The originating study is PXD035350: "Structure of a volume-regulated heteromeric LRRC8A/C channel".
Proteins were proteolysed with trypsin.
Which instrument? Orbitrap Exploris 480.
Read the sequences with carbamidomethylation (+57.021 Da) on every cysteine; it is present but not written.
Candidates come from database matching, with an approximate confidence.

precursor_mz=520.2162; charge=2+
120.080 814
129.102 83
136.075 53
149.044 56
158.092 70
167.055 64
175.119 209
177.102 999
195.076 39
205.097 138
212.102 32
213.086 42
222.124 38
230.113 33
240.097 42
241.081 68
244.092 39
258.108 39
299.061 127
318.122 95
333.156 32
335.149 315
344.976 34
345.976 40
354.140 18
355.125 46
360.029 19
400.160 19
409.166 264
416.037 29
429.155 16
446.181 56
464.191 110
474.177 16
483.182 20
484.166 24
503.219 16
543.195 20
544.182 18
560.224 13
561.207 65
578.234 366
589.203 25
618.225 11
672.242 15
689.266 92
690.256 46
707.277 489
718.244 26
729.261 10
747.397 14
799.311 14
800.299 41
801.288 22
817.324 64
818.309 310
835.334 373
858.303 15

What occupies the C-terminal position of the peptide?
That is arginine (R).

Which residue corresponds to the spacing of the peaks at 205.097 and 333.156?
The spacing of 128.059 matches glutamine (Q), whose residue mass is 128.059.

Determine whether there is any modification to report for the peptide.
No.

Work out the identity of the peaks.
m/z 175.12: y1
m/z 335.15: y2
m/z 464.19: y3
m/z 578.23: y4
m/z 707.28: y5
m/z 354.14: y5^2
m/z 835.33: y6
m/z 205.10: b2
m/z 333.16: b3
m/z 158.09: y1-17
m/z 318.12: y2-17
m/z 446.18: y3-18
m/z 560.22: y4-18
m/z 561.21: y4-17
m/z 689.27: y5-18
m/z 690.26: y5-17
m/z 817.32: y6-18
m/z 818.31: y6-17
m/z 409.17: y6-18^2
m/z 177.10: a2
m/z 230.11: QE-28 internal
m/z 240.10: QE-18 internal
m/z 244.09: EN internal
m/z 258.11: QE internal
m/z 120.08: Imm-F

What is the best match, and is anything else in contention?
GFQENECR
Conf.: 99%

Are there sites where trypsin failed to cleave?
Zero missed sites.

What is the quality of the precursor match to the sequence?
Against the calculated m/z of 520.2167, the error is -1.0 ppm.

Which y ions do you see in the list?
y1, y2, y3, y4, y5 and y6.